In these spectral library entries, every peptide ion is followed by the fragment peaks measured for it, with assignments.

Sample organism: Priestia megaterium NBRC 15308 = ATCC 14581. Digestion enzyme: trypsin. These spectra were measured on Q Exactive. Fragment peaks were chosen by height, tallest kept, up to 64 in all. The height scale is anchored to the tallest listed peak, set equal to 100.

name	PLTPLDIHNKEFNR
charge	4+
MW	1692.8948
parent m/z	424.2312
Ion m/z	Height (%)	assignment
120.081	12	Imm-F
129.102	26
130.086	10
133.043	6
142.123	13
147.113	18
152.107	8
157.133	5
158.099	6
166.061	7
171.113	8
172.042	12
175.119	25	y1
181.097	8
183.149	80	a2
185.129	7
187.144	6	internal LT-CO
191.128	7
201.123	9
203.121	13
209.092	7
211.144	36	b2
214.118	16
215.139	10	internal LT
217.064	100
226.118	6
234.123	6
235.083	7
245.059	46
251.151	17	internal IH
252.109	21	internal HN
256.165	14
269.160	9
272.135	10	y2-NH3
278.153	25
289.161	9	y2
294.181	10	b3-H2O
312.192	22	b3
326.171	35	internal PLD
327.204	10
345.161	7
348.166	8
349.190	17
365.221	13
366.176	7	internal DIH
420.227	20	b11 3+
427.218	7	internal TPLD
436.230	42	y3
491.265	36
547.264	7	y4-H2O
565.273	33	y4
604.348	48
617.352	6
693.367	35	y5
703.354	6
790.383	25	y6-NH3
807.410	58	y6
927.445	24	y7-NH3
944.469	80	y7
1040.529	9	y8-NH3
1057.554	18	y8
1155.558	6	y9-NH3
1172.579	19	y9
1285.662	10	y10
Conf.: very strong

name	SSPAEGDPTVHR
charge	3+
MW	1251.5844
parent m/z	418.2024
Ion m/z	Height (%)	assignment
88.040	7	Imm-D
101.071	8
102.055	35	Imm-E
110.072	23	Imm-H
112.087	5	Imm-R-NH3
115.087	3
116.071	7
129.066	28
129.102	23
130.086	8
136.076	4
141.102	48	internal PA-CO
147.076	41	a2
147.113	9
153.102	4
155.081	8
156.592	6	y2 2+
157.097	3
157.108	4	y1-H2O
158.092	5	y1-NH3
167.081	7
169.060	3
169.097	43	internal PA
171.113	12	internal PT-CO
173.092	17	internal AE-CO
175.071	21	b2
175.119	62	y1
181.097	6	internal PT-H2O
187.144	4
199.107	7	internal PT
201.087	16	internal AE
204.135	3
206.127	3	y3 2+
226.118	4
227.620	15
237.134	5	internal VH
241.618	10
252.146	7
261.643	4
262.140	10
277.138	6
284.088	6
294.168	6	y2-H2O
295.149	5	y2-NH3
298.139	12	internal PAE
305.647	9
312.177	33	y2
341.170	5
345.170	6
348.191	5
355.161	4	internal PAEG
373.135	6	internal AEGD
411.246	45	y3
424.181	4
470.188	30	internal PAEGD
482.231	4	y9-H2O 2+
494.284	3	y4-H2O
512.294	38	y4
522.278	16
591.334	23	y5-H2O
609.346	100	y5
622.282	11
781.396	3	y7
892.427	3	y8-H2O
Conf.: very strong

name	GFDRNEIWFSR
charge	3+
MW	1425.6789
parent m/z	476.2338
Ion m/z	Height (%)	assignment
101.071	3
102.055	6	Imm-E
112.087	7	Imm-R-NH3
115.087	6
116.071	4
120.081	100	Imm-F
129.066	3
129.102	13
130.065	28
130.086	3
132.081	12
133.086	13
136.075	12
147.113	5
157.108	4	y1-H2O
158.093	12	y1-NH3
159.092	51	Imm-W
169.076	4
170.060	22
173.129	3
175.119	34	y1
177.101	26	a2
187.087	7	b2-H2O
187.144	11
197.128	8
199.180	6
201.122	2
202.118	4
205.096	3	b2
215.114	3
215.137	3
216.099	3
230.151	3
232.140	21
233.164	12
234.126	4
245.124	7	y2-NH3
245.164	19
255.108	5
262.151	12	y2
272.135	5	internal DR
289.133	7
306.160	4	internal WF-CO
328.644	3
334.155	3	internal WF
372.199	3
374.186	3
386.176	4	internal DRN
391.208	3	y3-H2O
392.191	5	y3-NH3
400.192	4	internal RNE
402.704	3
403.204	3
409.220	34	y3
487.227	5
515.220	13	internal DRNE
532.246	8
578.272	19	y4-NH3
590.267	4	b5
595.299	62	y4
691.315	23	a6
719.310	35	b6
787.375	11
1224.390	3
Conf.: very strong

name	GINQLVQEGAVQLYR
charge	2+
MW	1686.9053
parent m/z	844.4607
Ion m/z	Height (%)	assignment
129.065	5	internal GA
129.102	5
132.077	14
136.075	7	Imm-Y
143.118	38	a2
158.092	9	y1-NH3
171.113	18	b2
175.119	41	y1
196.145	7
197.128	5
199.107	5
209.056	9
211.180	13
214.155	5	internal QL-CO
225.099	5
226.082	34
227.103	5
228.134	15	internal IN
239.175	6
240.098	5
242.149	10	internal QL
243.109	75	internal NQ
285.156	13	b3
293.160	10
294.143	6
302.182	5
311.172	16
321.154	17	y2-NH3
322.137	12
324.191	9
338.182	27	y2
339.166	22
351.167	7
353.218	9
356.192	31	internal INQ
379.160	20
381.212	6
396.187	16	b4-NH3
407.228	5
413.212	10	b4
424.255	9
434.241	6	y3-NH3
451.264	19	y3
468.208	10
478.231	11
481.278	11
492.244	19
495.255	5
509.273	6	b5-NH3
526.297	7	b5
561.315	6	y4-H2O
562.302	9	y4-NH3
579.326	41	y4
678.393	23	y5
749.432	12	y6
806.451	100	y7
917.486	7	y8-H2O
935.493	45	y8
1045.544	15	y9-H2O
1046.528	41	y9-NH3
1063.552	88	y9
1162.621	96	y10
1188.578	5
1275.705	24	y11
Conf.: very strong